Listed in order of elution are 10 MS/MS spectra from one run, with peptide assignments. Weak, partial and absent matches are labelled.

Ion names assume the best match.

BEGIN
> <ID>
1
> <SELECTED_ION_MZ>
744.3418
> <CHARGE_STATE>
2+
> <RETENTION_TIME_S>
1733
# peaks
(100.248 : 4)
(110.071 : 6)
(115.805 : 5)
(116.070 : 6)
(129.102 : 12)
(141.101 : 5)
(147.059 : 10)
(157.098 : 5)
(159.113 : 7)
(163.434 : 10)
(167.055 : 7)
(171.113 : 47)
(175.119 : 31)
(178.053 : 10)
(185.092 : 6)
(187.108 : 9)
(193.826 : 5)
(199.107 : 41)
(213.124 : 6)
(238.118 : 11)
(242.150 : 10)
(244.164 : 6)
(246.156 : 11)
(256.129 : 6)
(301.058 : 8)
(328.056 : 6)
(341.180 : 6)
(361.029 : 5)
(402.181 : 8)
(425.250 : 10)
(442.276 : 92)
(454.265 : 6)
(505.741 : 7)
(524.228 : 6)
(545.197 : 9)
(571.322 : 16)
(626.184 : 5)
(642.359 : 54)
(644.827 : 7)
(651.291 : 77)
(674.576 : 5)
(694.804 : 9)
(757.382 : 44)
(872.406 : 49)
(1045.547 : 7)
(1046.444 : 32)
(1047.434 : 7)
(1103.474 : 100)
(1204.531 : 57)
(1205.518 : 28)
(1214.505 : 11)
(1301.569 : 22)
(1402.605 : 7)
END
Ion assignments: {"175.119": "y1 +R", "246.156": "y2 +A", "442.276": "y4 +PV", "571.322": "y5 +E", "642.359": "y6 +A", "757.382": "y7 +D", "872.406": "y8 +D", "1046.444": "y9 +C[+71.0371]", "1103.474": "y10 +G", "1204.531": "y11 +T", "1301.569": "y12 +P", "651.291": "y12^2+", "694.804": "y13^2+ +S", "187.108": "b2 +VS", "425.250": "y4-NH3", "159.113": "a2", "157.098": "internal-SP-CO", "171.113": "internal-VA", "185.092": "internal-SP", "199.107": "internal-PT", "238.118": "internal-PTG-H2O", "256.129": "internal-PTG", "545.197": "internal-PTGC[+71.0371]D"}
Leading candidate: VSPTGC[+71.0371]DDAEPVAR
Confidence in the match: fairly high, 90%
Lower-ranked matches: -

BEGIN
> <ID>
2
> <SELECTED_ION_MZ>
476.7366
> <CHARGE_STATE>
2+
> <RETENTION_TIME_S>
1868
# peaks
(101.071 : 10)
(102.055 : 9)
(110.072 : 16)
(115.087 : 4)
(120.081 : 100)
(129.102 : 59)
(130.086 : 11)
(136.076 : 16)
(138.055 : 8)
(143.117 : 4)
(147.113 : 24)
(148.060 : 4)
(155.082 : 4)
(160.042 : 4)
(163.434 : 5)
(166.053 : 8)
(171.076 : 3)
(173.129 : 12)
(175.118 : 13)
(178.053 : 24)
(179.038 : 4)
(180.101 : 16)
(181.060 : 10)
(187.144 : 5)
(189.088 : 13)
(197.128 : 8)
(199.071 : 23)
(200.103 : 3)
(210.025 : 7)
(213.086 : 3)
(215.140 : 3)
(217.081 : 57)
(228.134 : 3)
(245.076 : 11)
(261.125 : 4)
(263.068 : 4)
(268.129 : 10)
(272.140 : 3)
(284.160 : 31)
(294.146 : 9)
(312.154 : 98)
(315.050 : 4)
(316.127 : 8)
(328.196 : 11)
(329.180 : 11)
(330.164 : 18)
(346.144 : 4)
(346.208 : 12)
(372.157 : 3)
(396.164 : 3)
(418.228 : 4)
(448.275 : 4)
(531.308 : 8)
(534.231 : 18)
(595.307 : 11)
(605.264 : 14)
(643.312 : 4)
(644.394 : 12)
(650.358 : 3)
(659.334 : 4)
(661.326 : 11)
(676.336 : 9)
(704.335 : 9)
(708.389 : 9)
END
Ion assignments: {"147.113": "y1 +K", "448.275": "y4 +TSL", "595.307": "y5 +M[Oxidation]", "708.389": "y6 +I", "245.076": "b2 +DE", "129.102": "y1-H2O", "130.086": "y1-NH3", "531.308": "y5-CH4SO", "644.394": "y6-CH4SO", "217.081": "a2", "330.164": "a3", "102.055": "immonium E"}
Leading candidate: DEIM[Oxidation]TSLK
Confidence in the match: medium, 70%
Lower-ranked matches: -

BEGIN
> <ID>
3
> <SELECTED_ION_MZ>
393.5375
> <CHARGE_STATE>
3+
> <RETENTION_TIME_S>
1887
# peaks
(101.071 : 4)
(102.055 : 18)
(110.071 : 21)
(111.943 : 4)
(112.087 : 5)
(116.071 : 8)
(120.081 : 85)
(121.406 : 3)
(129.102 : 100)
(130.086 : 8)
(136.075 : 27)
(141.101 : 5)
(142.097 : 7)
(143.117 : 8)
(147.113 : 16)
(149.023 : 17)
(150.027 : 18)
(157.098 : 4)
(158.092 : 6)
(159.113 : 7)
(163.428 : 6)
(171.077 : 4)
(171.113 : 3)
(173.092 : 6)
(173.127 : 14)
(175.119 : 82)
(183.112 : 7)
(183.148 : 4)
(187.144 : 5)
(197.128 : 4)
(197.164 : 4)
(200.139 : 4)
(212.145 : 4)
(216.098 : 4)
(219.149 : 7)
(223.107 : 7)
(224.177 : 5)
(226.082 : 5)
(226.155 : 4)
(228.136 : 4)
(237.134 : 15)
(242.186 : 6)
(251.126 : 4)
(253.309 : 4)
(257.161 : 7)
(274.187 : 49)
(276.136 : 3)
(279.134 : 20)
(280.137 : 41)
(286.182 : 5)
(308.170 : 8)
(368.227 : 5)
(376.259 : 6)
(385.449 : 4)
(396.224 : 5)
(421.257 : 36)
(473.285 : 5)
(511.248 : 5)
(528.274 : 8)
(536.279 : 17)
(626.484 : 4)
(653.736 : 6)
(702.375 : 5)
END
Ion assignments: {"175.119": "y1 +R", "274.187": "y2 +V", "421.257": "y3 +F", "536.279": "y4 +D", "242.186": "b2 +KL", "528.274": "b5 +GND", "158.092": "y1-NH3", "257.161": "y2-NH3", "224.177": "b2-H2O", "141.101": "b3-H2O^2+", "396.224": "b4-NH3", "511.248": "b5-NH3", "112.087": "immonium R-NH3", "120.081": "immonium F"}
Leading candidate: KLGNDNDFVR picked at isotope +1
Confidence in the match: high, 99%
Lower-ranked matches: -
Chemical formula: C50H80N16O17; Matched intensity: 39%; Bond coverage: 6 of 9; Protein: Uridine phosphorylase (UPP1, A0A4X1U3H6); Species: Sus scrofa

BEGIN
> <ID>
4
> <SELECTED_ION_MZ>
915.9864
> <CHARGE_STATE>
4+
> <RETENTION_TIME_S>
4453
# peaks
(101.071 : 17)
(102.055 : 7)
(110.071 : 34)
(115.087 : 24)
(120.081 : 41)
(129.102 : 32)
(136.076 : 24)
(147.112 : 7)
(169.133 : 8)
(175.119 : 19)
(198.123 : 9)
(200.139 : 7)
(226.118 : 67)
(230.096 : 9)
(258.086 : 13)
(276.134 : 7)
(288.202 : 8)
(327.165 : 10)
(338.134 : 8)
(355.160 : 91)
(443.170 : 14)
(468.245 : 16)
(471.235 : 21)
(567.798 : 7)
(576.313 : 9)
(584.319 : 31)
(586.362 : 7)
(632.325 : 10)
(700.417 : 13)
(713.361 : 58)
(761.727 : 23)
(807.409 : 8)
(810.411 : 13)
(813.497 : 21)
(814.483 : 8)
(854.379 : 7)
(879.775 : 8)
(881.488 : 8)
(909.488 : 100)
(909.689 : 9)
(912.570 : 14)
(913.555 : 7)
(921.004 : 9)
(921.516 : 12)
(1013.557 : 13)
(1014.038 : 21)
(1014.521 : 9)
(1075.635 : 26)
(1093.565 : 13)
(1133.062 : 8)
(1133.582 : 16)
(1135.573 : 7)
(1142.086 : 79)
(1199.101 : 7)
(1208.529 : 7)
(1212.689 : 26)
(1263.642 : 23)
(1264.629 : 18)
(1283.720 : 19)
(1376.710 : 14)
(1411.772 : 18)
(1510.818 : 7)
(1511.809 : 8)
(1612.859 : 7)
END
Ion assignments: {"175.119": "y1 +R", "288.202": "y2 +L", "1093.565": "y19^2+", "1142.086": "y20^2+ +P", "761.727": "y20^3+", "471.235": "b4", "584.319": "b5 +L", "713.361": "b6 +E", "810.411": "b7 +P", "909.488": "b8 +V", "567.798": "b10^2+ +PQ", "1263.642": "b11 +E", "632.325": "b11^2+", "1376.710": "b12 +L", "1133.062": "y20-H2O^2+", "1133.582": "y20-NH3^2+", "881.488": "a8", "198.123": "internal-PQ-CO", "226.118": "internal-PQ", "355.160": "internal-PQE", "468.245": "internal-PQEL", "101.071": "immonium Q", "102.055": "immonium E", "110.071": "immonium H", "120.081": "immonium F", "136.076": "immonium Y"}
Leading candidate: SFVHLEPVPQELPC[+71.0371]GQTQTVQAHYVLNGQVLR picked at isotope +2
Confidence in the match: fairly high, 90%
Lower-ranked matches: -

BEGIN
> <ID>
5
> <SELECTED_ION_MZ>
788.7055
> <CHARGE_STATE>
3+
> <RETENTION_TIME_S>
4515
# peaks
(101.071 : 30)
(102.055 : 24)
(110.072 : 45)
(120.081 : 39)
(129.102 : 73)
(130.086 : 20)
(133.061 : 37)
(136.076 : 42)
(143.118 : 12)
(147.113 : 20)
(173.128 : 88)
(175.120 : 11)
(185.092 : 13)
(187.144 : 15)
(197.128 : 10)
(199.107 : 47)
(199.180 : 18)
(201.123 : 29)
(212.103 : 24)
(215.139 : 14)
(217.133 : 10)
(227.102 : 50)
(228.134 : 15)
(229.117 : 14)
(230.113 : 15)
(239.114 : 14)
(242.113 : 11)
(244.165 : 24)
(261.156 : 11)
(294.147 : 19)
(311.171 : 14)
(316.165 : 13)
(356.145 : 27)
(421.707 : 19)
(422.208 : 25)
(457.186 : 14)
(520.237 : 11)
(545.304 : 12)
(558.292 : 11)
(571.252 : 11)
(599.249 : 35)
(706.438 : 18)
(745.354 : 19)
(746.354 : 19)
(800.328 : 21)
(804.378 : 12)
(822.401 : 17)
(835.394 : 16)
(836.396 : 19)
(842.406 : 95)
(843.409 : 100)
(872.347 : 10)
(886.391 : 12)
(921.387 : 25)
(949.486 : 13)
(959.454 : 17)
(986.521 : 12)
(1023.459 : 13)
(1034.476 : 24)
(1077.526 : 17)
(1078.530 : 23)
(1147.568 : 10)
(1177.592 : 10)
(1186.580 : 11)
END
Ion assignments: {"147.113": "y1 +K", "294.147": "y2 +M[Oxidation]", "212.103": "y3^2+ +E", "886.391": "y7", "1023.459": "y8 +H", "804.378": "y13^2+", "201.123": "b2 +SL", "129.102": "y1-H2O", "130.086": "y1-NH3", "822.401": "y7-CH4SO", "959.454": "y8-CH4SO", "1186.580": "y10-CH4SO", "173.128": "a2", "356.145": "internal-PEE", "101.071": "immonium Q", "102.055": "immonium E", "110.072": "immonium H", "120.081": "immonium F"}
Leading candidate: SLPEETVEDIVQHTSFQEM[Oxidation]K picked at isotope +1
Confidence in the match: medium, 80%
Lower-ranked matches: -

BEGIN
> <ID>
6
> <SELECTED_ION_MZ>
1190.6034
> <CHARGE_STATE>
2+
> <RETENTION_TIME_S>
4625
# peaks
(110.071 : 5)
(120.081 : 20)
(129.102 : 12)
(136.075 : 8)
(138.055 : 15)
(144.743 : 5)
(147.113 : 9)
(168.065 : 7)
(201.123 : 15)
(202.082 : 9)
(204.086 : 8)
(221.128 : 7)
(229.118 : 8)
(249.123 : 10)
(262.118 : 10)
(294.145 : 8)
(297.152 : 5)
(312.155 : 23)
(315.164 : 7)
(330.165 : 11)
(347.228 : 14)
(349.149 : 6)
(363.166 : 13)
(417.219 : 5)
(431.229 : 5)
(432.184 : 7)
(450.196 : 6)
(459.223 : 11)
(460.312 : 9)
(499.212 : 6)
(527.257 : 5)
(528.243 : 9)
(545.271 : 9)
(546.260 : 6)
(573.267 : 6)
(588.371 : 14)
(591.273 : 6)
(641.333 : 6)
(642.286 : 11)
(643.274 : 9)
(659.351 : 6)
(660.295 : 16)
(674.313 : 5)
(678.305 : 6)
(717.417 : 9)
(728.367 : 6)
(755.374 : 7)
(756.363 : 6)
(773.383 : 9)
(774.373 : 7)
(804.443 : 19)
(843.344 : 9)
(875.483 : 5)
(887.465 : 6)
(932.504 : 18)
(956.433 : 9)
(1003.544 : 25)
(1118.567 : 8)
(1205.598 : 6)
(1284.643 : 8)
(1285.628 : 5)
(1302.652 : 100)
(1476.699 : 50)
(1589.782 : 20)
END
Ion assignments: {"147.113": "y1 +K", "347.228": "y3 +SL", "460.312": "y4 +L", "588.371": "y5 +Q", "717.417": "y6 +E", "804.443": "y7 +S", "875.483": "y8 +A", "932.504": "y9 +G", "1003.544": "y10 +A", "1118.567": "y11 +D", "1205.598": "y12 +S", "1302.652": "y13 +P", "1476.699": "y14 +C[+71.0371]", "1589.782": "y15 +L", "229.118": "b2 +EV", "330.165": "b3 +T", "591.273": "b5 +FN", "678.305": "b6 +S", "129.102": "y1-H2O", "1284.643": "y13-H2O", "1285.628": "y13-NH3", "312.155": "b3-H2O", "459.223": "b4-H2O", "573.267": "b5-H2O", "660.295": "b6-H2O", "773.383": "b7-H2O", "774.373": "b7-NH3", "201.123": "a2", "202.082": "internal-NS", "221.128": "internal-TF-CO", "249.123": "internal-TF", "262.118": "internal-FN", "315.164": "internal-NSL", "349.149": "internal-FNS", "363.166": "internal-TFN", "450.196": "internal-TFNS", "499.212": "internal-PSDAGA", "120.081": "immonium F"}
Leading candidate: EVTFNSLLC[+71.0371]PSDAGASEQLSLK
Confidence in the match: fairly high, 90%
Lower-ranked matches: -

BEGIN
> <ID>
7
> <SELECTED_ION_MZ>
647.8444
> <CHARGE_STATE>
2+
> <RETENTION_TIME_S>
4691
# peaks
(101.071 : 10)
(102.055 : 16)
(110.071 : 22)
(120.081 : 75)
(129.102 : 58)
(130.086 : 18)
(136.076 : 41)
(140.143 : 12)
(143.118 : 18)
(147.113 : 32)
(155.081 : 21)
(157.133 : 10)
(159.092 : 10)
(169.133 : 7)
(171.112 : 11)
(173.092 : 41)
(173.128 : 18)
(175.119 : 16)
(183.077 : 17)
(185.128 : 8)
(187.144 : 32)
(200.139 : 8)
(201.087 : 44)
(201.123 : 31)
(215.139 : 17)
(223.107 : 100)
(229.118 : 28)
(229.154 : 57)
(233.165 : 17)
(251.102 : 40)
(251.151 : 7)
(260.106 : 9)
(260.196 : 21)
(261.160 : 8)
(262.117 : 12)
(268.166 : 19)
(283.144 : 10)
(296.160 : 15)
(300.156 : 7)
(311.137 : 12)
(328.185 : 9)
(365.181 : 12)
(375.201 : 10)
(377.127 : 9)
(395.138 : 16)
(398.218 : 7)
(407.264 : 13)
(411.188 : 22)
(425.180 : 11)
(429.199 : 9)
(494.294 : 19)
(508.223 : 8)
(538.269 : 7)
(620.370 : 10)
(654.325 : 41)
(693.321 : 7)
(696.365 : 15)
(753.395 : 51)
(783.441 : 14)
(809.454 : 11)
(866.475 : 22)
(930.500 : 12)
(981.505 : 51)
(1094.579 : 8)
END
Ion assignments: {"147.113": "y1 +K", "620.370": "y5", "783.441": "y6 +Y", "930.500": "y7 +F", "251.102": "b2 +SY", "129.102": "y1-H2O", "130.086": "y1-NH3", "229.154": "y2-NH3", "223.107": "a2", "375.201": "internal-FNI", "425.180": "internal-YFN", "538.269": "internal-YFNI", "120.081": "immonium F", "136.076": "immonium Y"}
Leading candidate: SYLFYFNIVK picked at isotope +1
Confidence in the match: fairly high, 85%
Lower-ranked matches: -
Chemical formula: C66H92N12O15; Matched intensity: 36%; Bond coverage: 5 of 9

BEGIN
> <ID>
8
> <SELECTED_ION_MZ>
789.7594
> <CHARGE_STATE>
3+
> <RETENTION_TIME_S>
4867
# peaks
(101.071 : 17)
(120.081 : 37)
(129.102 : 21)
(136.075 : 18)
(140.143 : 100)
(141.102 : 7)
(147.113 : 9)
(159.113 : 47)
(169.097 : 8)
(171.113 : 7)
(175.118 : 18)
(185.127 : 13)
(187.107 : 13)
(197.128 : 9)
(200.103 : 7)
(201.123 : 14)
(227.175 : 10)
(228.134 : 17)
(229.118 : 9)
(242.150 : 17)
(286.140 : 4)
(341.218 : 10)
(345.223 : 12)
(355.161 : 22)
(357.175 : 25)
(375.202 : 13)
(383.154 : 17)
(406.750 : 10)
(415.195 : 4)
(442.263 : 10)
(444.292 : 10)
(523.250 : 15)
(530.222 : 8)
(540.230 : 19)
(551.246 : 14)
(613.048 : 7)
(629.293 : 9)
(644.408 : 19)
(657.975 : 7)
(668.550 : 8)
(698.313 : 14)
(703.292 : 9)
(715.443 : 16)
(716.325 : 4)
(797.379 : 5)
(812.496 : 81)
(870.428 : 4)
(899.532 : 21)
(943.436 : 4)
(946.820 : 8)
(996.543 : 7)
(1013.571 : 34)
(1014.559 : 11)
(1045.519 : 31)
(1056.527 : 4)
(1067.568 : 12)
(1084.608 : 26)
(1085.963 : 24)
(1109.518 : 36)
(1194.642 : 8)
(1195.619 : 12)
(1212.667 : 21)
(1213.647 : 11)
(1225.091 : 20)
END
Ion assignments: {"175.118": "y1 +R", "345.223": "y3 +GL", "444.292": "y4 +V", "644.408": "y6 +SL", "715.443": "y7 +A", "812.496": "y8 +P", "406.750": "y8^2+", "899.532": "y9 +S", "1013.571": "y10 +N", "1084.608": "y11 +A", "1212.667": "y12 +Q", "187.107": "b2 +SV", "716.325": "b7", "1056.527": "b10 +VQL", "996.543": "y10-NH3", "1194.642": "y12-H2O", "169.097": "b2-H2O", "551.246": "b6-H2O", "698.313": "b7-H2O", "797.379": "b8-H2O", "159.113": "a2", "171.113": "internal-GI", "200.103": "internal-QA", "201.123": "internal-SL", "228.134": "internal-VQ", "242.150": "internal-QL", "341.218": "internal-VQL", "375.202": "internal-FVQ", "383.154": "internal-DN[Ammonia-loss]GI", "415.195": "internal-N[Ammonia-loss]GIF", "101.071": "immonium Q", "120.081": "immonium F"}
Leading candidate: SVDN[Ammonia-loss]GIFVQLVQANSPASLVGLR
Confidence in the match: medium, 70%
Lower-ranked matches: -

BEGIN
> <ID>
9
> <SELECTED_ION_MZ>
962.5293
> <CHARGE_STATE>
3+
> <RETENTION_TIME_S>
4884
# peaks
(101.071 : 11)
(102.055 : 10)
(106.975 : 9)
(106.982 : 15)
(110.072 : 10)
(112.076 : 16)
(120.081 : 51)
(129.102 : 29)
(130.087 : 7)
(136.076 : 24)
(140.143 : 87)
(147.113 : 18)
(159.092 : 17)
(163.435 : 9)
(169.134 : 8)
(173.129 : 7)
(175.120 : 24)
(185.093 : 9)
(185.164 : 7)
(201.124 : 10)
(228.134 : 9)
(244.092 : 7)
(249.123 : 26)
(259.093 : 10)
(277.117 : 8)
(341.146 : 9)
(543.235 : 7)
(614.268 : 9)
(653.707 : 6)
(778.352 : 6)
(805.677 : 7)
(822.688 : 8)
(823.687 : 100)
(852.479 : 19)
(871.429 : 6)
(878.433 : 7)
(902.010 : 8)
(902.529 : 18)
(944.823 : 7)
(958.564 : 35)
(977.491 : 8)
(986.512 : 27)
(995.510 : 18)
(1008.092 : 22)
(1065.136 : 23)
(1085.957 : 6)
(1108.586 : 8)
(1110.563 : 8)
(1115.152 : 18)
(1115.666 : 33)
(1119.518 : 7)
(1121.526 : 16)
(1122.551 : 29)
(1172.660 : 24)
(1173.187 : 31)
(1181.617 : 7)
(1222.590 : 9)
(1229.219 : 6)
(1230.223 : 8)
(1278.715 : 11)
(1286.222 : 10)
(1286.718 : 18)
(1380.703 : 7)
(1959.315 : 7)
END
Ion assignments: {"175.120": "y1 +R", "852.479": "y15^2+", "902.010": "y16^2+ +V", "958.564": "y17^2+ +L", "1008.092": "y18^2+ +V", "1115.152": "y20^2+ +TL", "1172.660": "y21^2+ +D", "1229.219": "y22^2+ +L", "1286.718": "y23^2+ +N[Deamidated]", "185.093": "b2 +SP", "101.071": "immonium Q", "102.055": "immonium E", "120.081": "immonium F"}
Leading candidate: SPEN[Deamidated]LDTLVLVGQVSFLERPVLGFVR
Confidence in the match: medium, 80%
Lower-ranked matches: SPENLDTLVLVGQVSFLERPVLGFVR picked at isotope +1 (very low, 5%)
The 1 Da shift has two readings: isotope or deamidation.

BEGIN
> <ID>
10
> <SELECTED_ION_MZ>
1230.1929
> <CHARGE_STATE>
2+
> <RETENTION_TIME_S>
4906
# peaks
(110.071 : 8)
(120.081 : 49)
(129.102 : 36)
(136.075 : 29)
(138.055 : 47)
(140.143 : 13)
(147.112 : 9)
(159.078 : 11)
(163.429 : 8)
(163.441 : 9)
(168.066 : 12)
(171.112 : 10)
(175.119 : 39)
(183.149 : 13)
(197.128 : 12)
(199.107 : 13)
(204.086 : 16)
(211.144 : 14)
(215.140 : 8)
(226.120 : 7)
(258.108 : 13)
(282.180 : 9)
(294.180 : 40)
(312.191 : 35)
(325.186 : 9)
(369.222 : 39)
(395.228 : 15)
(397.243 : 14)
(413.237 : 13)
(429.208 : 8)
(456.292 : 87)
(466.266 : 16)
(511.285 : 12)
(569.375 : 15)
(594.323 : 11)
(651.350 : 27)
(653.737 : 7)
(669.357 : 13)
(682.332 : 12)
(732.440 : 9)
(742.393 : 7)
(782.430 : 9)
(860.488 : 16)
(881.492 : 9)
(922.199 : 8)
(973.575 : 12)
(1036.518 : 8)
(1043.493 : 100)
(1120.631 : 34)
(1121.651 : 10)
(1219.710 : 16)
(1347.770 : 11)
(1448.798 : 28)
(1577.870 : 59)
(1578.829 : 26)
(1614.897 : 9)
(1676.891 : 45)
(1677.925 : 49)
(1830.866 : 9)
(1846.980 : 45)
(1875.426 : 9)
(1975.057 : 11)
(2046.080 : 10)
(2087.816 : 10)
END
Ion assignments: {"175.119": "y1 +R", "456.292": "y4 +PAI", "569.375": "y5 +L", "732.440": "y6 +Y", "860.488": "y7 +Q", "973.575": "y8 +L", "1120.631": "y9 +F", "1219.710": "y10 +V", "1347.770": "y11 +Q", "1448.798": "y12 +T", "1577.870": "y13 +E", "199.107": "b2 +TP", "312.191": "b3 +L", "413.237": "b4 +T", "669.357": "b7 +AQG", "782.430": "b8 +I", "881.492": "b9 +V", "1121.651": "y20-H2O^2+", "294.180": "b3-H2O", "395.228": "b4-H2O", "466.266": "b5-H2O", "594.323": "b6-H2O", "651.350": "b7-H2O", "171.112": "a2", "183.149": "internal-PL-CO", "197.128": "internal-LT-H2O", "211.144": "internal-PL", "215.140": "internal-LT", "282.180": "internal-LPA", "511.285": "internal-PLTAQ", "120.081": "immonium F", "136.075": "immonium Y"}
Leading candidate: TPLTAQGIVETQVFLQYLPAIR picked at isotope +1
Confidence in the match: high, 99%
Lower-ranked matches: -
Chemical formula: C114H184N28O32; Matched intensity: 53%; Bond coverage: 16 of 21

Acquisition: The origin of the sample is Sus scrofa domesticus. The peptides come from proteins digested with trypsin. Analysis was carried out on Q Exactive.